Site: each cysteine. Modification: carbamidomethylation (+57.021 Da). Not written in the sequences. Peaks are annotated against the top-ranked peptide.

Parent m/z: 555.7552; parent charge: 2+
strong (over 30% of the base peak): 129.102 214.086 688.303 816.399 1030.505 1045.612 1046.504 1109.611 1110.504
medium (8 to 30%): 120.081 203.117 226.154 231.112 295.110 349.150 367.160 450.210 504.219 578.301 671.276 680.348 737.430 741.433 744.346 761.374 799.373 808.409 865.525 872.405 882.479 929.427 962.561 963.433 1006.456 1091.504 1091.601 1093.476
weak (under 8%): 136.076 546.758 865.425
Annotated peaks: 367.160 (y3); 504.219 (y4); 688.303 (y6); 816.399 (y7); 963.433 (y8); 295.110 (b2); 744.346 (b6); 872.405 (b7); 929.427 (b8); 349.150 (y3-H2O); 671.276 (y6-NH3); 799.373 (y7-NH3); 231.112 (b2-CH4SO); 680.348 (b6-CH4SO); 808.409 (b7-CH4SO); 865.425 (b8-CH4SO); 1110.504 (precursor); 450.210 (int. PSHQ); 120.081 (F immonium); 136.076 (Y immonium)
Interpretation: FM(+15.99)KPSHQGY
Estimated probability: 99%
Lower-ranked matches: none
PTMs: oxidation on M2 | Backbone bonds with an ion: 7 of 8 | Order taken from the database: P4-S5

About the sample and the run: Recorded for this sample: organism: Homo sapiens infected with Mycobacterium bovis BCG; strain: THP-1; material: macrophage-like cells (PMA-differentiated); treatment: infection with BCG-GFP; extract: HLA class I-bound peptides (W6/32 immunoprecipitation); fraction: pooled even HPLC fractions. The peptides were analyzed without enzymatic digestion. Spectra from Orbitrap Fusion Lumos.